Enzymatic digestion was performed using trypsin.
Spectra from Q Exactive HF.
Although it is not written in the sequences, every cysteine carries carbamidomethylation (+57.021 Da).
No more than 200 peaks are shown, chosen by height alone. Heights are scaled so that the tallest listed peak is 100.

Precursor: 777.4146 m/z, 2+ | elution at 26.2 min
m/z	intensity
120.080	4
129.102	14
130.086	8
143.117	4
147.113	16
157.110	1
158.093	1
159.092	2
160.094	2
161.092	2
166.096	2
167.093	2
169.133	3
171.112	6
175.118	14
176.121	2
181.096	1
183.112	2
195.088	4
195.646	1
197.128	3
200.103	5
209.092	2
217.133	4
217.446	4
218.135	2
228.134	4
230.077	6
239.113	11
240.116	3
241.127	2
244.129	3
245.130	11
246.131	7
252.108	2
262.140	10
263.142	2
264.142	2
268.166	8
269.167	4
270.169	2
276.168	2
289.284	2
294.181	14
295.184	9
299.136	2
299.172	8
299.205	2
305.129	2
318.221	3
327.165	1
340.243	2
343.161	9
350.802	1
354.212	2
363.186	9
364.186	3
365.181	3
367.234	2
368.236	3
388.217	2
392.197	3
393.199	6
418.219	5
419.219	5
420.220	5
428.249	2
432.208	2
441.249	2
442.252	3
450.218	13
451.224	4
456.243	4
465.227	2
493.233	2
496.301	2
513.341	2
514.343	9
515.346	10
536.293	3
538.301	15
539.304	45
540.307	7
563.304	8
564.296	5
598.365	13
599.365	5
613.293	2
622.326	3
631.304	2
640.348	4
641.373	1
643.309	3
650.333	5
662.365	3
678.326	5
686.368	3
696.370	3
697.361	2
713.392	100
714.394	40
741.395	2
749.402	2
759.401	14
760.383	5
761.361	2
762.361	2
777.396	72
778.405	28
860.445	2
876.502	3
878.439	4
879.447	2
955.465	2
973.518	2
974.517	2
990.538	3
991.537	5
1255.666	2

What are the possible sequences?
VAQAGHNVTIISTDK
How sure: 99%

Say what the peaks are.
147.113 -> y(1) +K | 262.140 -> y(2) +D | 363.186 -> y(3) +T | 450.218 -> y(4) +S | 563.304 -> y(5) +I | 876.502 -> y(8) +VTI | 990.538 -> y(9) +N | 1255.666 -> y(12) +AGH | 171.112 -> b(2) +VA | 299.172 -> b(3) +Q | 564.296 -> b(6) +AGH | 678.326 -> b(7) +N | 878.439 -> b(9) +VT | 991.537 -> b(10) +I | 129.102 -> y(1)-H2O | 130.086 -> y(1)-NH3 | 244.129 -> y(2)-H2O | 432.208 -> y(4)-H2O | 759.401 -> b(8)-H2O | 760.383 -> b(8)-NH3 | 860.445 -> b(9)-H2O | 973.518 -> b(10)-H2O | 143.117 -> a(2) | 536.293 -> a(6) | 650.333 -> a(7) | 428.249 -> internal NVTI | 263.142 -> y(2) M+1 | 364.186 -> y(3) M+1 | 451.224 -> y(4) M+1 | 879.447 -> b(9) M+1 | 974.517 -> b(10)-H2O M+1